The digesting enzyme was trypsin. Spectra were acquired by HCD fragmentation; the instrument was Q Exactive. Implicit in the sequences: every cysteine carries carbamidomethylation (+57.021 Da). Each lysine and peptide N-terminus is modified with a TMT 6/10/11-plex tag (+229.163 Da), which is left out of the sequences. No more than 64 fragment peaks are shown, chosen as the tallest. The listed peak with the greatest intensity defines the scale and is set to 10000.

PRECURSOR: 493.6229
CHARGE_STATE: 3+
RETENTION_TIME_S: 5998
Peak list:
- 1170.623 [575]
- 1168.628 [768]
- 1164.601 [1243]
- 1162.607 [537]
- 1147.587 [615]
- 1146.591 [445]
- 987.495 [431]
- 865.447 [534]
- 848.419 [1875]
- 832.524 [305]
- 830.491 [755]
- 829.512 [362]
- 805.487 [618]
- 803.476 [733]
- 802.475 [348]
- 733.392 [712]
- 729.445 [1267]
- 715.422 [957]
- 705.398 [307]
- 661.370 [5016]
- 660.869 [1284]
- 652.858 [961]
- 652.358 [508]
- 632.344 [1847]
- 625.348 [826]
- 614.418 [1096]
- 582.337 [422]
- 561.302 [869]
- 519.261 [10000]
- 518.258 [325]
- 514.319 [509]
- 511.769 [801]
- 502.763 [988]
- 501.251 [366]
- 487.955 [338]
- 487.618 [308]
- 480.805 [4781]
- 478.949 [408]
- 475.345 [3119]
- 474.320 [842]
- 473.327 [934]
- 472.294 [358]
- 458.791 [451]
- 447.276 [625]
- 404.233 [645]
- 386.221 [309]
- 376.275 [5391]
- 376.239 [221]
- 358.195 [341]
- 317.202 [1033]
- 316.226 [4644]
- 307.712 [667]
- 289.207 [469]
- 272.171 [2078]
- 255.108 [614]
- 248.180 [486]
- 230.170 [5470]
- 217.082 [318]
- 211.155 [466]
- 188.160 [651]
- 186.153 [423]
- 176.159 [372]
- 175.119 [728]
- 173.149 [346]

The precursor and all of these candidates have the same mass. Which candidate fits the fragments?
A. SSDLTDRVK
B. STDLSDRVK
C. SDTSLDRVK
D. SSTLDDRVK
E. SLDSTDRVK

A; SSDLTDRVK. The number of matched b and y ions is 11 for A, 7 for B, 7 for C, 8 for D and 8 for E.

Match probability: 99%
What each peak is:
217.082,int(TD)
230.170,cleaved tag
289.207,a1
307.712,y3-NH3²⁺
316.226,y3²⁺
317.202,b1
376.239,a2
376.275,y1
386.221,b2-H2O
404.233,b2
472.294,y6-NH3²⁺
475.345,y2
480.805,y6²⁺
487.618,parent-H2O³⁺
487.955,parent-H2O³⁺ M+1
501.251,b3-H2O
502.763,b7²⁺
519.261,b3
614.418,y3-NH3
632.344,b4
705.398,a5
729.445,y4-NH3
733.392,b5
829.512,y5-H2O
830.491,y5-NH3
848.419,b6
987.495,b7-NH3